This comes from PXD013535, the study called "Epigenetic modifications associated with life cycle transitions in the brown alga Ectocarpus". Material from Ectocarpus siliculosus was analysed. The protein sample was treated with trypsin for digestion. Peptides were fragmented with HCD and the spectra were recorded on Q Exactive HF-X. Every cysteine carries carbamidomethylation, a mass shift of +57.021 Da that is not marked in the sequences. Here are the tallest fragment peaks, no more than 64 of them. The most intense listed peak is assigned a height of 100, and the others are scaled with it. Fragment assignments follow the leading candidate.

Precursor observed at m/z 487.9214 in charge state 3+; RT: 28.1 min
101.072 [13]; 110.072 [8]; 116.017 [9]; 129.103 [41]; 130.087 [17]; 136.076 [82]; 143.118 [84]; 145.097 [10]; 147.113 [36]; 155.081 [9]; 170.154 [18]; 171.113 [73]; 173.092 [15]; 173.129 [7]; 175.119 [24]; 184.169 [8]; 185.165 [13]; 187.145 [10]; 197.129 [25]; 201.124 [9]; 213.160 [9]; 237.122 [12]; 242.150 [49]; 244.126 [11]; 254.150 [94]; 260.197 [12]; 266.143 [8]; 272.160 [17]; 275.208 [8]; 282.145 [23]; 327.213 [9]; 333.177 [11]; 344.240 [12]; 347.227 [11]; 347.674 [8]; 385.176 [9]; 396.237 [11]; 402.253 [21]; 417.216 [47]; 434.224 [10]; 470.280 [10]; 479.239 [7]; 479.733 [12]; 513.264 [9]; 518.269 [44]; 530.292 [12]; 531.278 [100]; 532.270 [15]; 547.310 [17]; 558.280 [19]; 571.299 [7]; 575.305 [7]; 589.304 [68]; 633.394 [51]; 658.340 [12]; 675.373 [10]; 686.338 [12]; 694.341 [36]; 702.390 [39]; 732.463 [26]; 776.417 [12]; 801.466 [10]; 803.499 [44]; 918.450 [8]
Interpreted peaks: 147.113 y_1 +K | 260.197 y_2 +L | 347.227 y_3 +S | 547.310 y_5 +AE | 675.373 y_6 +Q | 776.417 y_7 +T | 327.213 b_3 +RGL | 244.126 b_4++ +C | 558.280 b_5 +A | 686.338 b_6 +Q | 129.103 y_1-H2O | 130.087 y_1-NH3 | 658.340 y_6-NH3 | 101.072 Q immonium
Top candidate: RGLCAQTQAESLK
Chance of being right: 90%
Molecular formula: C59H104N20O21S; Theoretical neutral mass: 1460.7406 Da; Bond coverage: 9 of 12; Protein match: 40S ribosomal protein S3 (Esi_0073_0071, D7G6B0); Residues: 90-102; Observed mass: 1460.742 Da; Order not shown by the fragments: R1-L3, A9-E10
Further peaks fit a co-eluting peptide: ATVLATGGAGR (2+), giving 173.092 b_2 | 175.119 y_1 | 272.160 b_3 | 518.269 y_6 | 589.304 y_7 | 702.390 y_8